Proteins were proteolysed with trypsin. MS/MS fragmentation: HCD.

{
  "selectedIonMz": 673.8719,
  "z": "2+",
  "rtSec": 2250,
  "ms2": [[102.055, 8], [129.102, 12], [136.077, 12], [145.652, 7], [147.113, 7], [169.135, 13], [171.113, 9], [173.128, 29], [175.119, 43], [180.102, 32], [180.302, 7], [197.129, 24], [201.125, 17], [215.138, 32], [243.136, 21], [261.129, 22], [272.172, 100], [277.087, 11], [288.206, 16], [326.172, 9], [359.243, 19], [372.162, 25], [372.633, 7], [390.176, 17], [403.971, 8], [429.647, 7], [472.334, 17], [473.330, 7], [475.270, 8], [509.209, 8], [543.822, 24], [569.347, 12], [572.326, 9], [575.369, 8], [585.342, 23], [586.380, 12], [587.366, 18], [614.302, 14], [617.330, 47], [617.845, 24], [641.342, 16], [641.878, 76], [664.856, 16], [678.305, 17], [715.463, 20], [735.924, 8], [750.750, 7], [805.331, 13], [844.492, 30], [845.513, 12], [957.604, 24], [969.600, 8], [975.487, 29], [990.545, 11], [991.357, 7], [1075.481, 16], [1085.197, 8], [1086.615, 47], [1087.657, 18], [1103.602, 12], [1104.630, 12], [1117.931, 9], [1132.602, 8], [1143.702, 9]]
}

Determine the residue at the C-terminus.
Arginine (R)

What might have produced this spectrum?
IM(ox)ELEKDLALR (0.99)

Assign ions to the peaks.
- prec-CH4SO^2+, 641.878
- y10^2+, 617.330
- y9, 1086.615
- y1, 175.119
- y7, 844.492
- b3-H2O, 372.162
- b2-CH4SO, 197.129
- y9^2+, 543.822
- b2, 261.129
- y6, 715.463
- y3, 359.243
- y4, 472.334
- b3, 390.176
- y2, 288.206
- prec-H2O^2+, 664.856
- y5-H2O, 569.347
- b3-CH4SO, 326.172
- imm. E, 102.055